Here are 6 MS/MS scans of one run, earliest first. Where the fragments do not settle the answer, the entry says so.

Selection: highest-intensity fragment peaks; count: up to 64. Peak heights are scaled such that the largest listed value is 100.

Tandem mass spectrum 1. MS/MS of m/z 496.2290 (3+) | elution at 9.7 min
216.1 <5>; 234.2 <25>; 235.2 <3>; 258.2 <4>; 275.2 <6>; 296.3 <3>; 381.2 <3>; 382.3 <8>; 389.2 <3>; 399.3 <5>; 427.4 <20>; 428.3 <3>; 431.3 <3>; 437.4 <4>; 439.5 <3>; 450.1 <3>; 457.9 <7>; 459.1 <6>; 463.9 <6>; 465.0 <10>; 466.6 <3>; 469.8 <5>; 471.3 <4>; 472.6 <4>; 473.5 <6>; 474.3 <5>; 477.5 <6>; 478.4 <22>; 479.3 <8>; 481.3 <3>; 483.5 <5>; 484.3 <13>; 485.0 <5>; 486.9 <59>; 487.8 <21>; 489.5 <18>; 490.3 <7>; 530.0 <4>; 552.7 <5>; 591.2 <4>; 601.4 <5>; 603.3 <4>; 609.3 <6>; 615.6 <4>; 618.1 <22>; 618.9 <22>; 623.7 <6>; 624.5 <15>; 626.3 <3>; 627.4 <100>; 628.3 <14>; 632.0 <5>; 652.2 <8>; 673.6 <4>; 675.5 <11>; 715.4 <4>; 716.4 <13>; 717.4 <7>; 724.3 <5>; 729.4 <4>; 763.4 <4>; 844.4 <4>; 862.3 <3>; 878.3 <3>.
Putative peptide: HSSSPLN[+0.9840]GDNKDSK, high, 98%
Theoretical neutral mass: 1485.6696 Da | Matched intensity: 31% | Measured neutral mass: 1485.665 Da
Fragment assignments: 234.2 (y2); 381.2 (b4-H2O); 399.3 (b4); 478.4 (b5-H2O); 479.3 (b5-H2O iso1); 609.3 (b6); 627.4 (b12²⁺); 632.0 (y12²⁺); 675.5 (y13²⁺); 724.3 (b7)

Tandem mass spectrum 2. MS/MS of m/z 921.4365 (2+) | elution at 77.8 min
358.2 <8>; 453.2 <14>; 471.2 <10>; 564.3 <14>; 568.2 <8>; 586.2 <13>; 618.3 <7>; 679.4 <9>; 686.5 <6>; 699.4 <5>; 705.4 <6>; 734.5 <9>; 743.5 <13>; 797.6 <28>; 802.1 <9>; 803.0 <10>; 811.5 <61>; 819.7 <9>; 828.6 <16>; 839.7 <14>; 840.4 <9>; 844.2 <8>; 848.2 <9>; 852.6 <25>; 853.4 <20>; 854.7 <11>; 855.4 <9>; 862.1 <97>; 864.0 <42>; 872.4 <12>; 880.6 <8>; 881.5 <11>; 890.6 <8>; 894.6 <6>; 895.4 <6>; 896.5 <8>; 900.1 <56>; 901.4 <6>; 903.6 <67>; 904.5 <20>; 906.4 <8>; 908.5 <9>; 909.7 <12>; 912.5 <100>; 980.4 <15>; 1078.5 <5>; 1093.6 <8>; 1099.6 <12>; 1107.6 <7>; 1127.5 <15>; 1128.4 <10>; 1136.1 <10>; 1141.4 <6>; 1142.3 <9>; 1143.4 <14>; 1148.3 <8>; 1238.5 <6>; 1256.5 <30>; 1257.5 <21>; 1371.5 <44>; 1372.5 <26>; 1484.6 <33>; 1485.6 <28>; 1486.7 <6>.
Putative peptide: DAGITQEHQYIDLHTT, high, 99%
Theoretical neutral mass: 1840.8592 Da | Matched intensity: 56% | Measured neutral mass: 1840.858 Da
Fragment assignments: 358.2 (y3); 453.2 (y4-H2O); 471.2 (y4); 564.3 (y9²⁺); 586.2 (y5 or b6); 699.4 (y6); 743.5 (y12²⁺); 811.5 (b14²⁺); 828.6 (y14²⁺); 844.2 (y7-H2O); 862.1 (b15²⁺); 864.0 (y15²⁺); 912.5 (precursor-H2O²⁺); 980.4 (b9); 1127.5 (y9); 1128.4 (y9 iso1); 1143.4 (b10); 1256.5 (y10); 1257.5 (y10 iso1); 1371.5 (b12); 1372.5 (b12 iso1); 1484.6 (b13); 1485.6 (y12); 1486.7 (y12 iso1)

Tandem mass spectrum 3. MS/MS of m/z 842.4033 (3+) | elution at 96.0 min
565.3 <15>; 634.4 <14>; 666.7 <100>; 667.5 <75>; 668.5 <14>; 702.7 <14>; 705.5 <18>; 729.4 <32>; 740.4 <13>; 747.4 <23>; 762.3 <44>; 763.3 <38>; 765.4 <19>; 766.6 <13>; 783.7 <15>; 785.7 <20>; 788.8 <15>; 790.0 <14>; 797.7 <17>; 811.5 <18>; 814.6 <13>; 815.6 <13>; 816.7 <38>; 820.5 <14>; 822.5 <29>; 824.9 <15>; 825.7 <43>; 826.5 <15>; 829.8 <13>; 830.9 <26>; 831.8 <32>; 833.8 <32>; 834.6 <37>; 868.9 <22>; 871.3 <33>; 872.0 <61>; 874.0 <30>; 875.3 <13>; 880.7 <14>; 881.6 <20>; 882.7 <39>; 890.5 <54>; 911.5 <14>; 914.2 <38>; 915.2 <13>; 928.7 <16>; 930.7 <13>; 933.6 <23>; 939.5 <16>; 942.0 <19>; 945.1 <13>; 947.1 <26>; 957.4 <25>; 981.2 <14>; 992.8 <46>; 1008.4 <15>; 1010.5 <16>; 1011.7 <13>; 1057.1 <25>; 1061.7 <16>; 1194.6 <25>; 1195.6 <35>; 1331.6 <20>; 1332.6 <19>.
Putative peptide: TNHLVTVEGGWPQC[+71.0371]GIGAEVC[+57.0215]AR, medium, 70% or other, very low, 30%
Measured neutral mass: 2524.188 Da
Fragment assignments: 565.3 (b5); 634.4 (y5); 666.7 (y12²⁺); 705.5 (y6); 747.4 (b7-H2O); 762.3 (y7); 765.4 (b7); 797.7 (b14²⁺); 816.7 (y15²⁺); 825.7 (b15²⁺); 875.3 (y8); 882.7 (b16²⁺); 930.7 (y17²⁺); 981.2 (y18²⁺); 1008.4 (b10); 1194.6 (b11); 1331.6 (y12); 1332.6 (y12 iso1)

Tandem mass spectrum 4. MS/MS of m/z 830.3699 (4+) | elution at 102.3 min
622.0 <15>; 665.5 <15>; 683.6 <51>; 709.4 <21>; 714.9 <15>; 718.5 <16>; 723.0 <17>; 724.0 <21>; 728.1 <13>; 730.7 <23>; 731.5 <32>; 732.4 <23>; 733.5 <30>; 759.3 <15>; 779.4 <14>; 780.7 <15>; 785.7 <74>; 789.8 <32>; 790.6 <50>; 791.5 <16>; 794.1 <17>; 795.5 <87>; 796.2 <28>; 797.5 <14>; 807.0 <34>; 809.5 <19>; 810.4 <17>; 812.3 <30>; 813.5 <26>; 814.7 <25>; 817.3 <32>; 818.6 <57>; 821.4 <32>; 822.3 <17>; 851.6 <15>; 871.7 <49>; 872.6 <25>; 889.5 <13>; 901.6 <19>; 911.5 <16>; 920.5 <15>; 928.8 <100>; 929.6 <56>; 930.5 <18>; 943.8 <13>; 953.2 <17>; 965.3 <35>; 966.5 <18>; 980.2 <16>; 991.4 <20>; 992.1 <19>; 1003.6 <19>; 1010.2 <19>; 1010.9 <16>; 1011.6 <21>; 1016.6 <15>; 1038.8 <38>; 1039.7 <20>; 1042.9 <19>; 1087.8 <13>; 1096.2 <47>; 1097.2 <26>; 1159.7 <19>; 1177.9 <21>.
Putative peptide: YSQKDDLDYN[+0.9840]GYNYNVPLQMYDNNSKR, very low, 20% or YSQKDDLDYNGYNYN[+0.9840]VPLQMYDNNSKR, very low, 15% or YSQKDDLDYNGYN[+0.9840]YNVPLQMYDNNSKR, very low, 15% or YSQKDDLDYNGYNYNVPLQMYDN[+0.9840]NSKR, very low, 10% or other, low, 40%
These differ only in where the modification sits.
Measured neutral mass: 3317.450 Da
Fragment assignments for the first candidate: 683.6 (y11²⁺); 785.7 (y19³⁺); 789.8 (y13²⁺ or b13²⁺); 871.7 (y14²⁺); 928.8 (y15²⁺); 965.3 (b8); 966.5 (b8 iso1); 1010.2 (y16²⁺); 1038.8 (y17²⁺); 1096.2 (y18²⁺)

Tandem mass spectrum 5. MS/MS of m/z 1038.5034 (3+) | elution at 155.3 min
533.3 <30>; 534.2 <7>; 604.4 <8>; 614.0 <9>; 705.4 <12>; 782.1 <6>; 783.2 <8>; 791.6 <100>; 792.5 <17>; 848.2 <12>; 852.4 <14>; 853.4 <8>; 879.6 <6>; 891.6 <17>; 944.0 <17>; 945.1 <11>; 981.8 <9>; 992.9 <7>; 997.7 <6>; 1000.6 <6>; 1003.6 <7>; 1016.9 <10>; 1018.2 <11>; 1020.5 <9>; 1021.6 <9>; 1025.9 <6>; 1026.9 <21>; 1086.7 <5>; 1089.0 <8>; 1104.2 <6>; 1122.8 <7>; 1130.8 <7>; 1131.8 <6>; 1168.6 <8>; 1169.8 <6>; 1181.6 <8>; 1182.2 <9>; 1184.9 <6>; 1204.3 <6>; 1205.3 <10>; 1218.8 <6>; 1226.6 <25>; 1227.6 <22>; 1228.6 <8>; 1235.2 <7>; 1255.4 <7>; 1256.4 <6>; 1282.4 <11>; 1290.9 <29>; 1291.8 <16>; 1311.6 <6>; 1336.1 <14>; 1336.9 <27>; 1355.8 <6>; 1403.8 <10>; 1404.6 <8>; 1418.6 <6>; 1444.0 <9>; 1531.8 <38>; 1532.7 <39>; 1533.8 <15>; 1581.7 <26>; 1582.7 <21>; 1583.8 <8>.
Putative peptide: KFPSPFELDEDLLPEEPNYFTAPFNR at M+1, fairly high, 90%
Theoretical neutral mass: 3111.4866 Da | Matched intensity: 56% | Measured neutral mass: 3112.488 Da (M+1 peak)
Fragment assignments: 533.3 (y4); 534.2 (y4 iso1); 604.4 (y5); 614.0 (y10²⁺); 705.4 (y6); 791.6 (y13²⁺); 848.2 (y14²⁺); 852.4 (y7); 853.4 (y7 iso1); 879.6 (b15²⁺); 944.0 (b16²⁺); 1026.9 (y17²⁺); 1205.3 (y20²⁺); 1226.6 (y10); 1227.6 (y10 iso1); 1290.9 (b22²⁺); 1355.8 (y11); 1403.8 (b24-H2O²⁺); 1418.6 (b12); 1531.8 (b13); 1532.7 (b13 iso1); 1581.7 (y13); 1582.7 (y13 iso1)

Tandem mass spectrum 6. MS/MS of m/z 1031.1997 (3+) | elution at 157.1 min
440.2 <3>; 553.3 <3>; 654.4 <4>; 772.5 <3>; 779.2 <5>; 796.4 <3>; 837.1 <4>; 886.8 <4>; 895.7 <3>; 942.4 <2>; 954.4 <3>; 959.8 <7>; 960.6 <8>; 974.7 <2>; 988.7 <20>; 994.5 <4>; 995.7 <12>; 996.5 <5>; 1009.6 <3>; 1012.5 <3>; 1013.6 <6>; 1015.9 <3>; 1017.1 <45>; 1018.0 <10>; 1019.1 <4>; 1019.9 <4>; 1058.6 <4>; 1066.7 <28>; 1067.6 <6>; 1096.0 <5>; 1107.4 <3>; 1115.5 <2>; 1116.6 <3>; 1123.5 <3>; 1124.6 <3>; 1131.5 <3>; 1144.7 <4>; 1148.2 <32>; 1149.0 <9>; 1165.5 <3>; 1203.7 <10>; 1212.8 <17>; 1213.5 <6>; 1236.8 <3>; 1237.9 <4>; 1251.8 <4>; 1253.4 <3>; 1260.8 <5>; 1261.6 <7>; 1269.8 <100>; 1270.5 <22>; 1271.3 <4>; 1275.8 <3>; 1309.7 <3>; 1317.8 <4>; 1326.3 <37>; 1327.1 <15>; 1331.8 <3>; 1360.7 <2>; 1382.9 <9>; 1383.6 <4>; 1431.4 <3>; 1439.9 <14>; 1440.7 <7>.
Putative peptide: LVNLINEYVGGFVENINHDNLNYSVLK at M+1, medium, 80% or other, very low, 20%
Measured neutral mass: 3090.577 Da (M+1 peak)
Fragment assignments: 440.2 (b4); 553.3 (b5); 772.5 (y13²⁺); 796.4 (b7); 837.1 (y14²⁺); 988.7 (y17²⁺); 1013.6 (b18²⁺); 1017.1 (y18²⁺); 1058.6 (b9); 1066.7 (y19²⁺); 1115.5 (b10); 1148.2 (y20²⁺); 1203.7 (y21-H2O²⁺); 1212.8 (y21²⁺); 1269.8 (y22²⁺); 1326.3 (y23²⁺); 1382.9 (y24²⁺); 1439.9 (y25²⁺)

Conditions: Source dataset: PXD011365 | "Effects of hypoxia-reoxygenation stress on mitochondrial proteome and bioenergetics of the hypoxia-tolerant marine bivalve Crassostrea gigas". Material from Magallana gigas was analysed. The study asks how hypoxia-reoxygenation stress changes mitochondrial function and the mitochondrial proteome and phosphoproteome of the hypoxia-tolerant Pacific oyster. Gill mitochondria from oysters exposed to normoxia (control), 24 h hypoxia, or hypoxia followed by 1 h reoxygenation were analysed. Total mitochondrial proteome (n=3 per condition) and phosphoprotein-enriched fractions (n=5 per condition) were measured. Sample conditions: material: gill mitochondria; extract: phosphoprotein-enriched mitochondrial proteins. The protein sample was treated with trypsin for digestion. These are CID spectra. Fragments were measured at unit resolution, so match them within 0.5 m/z.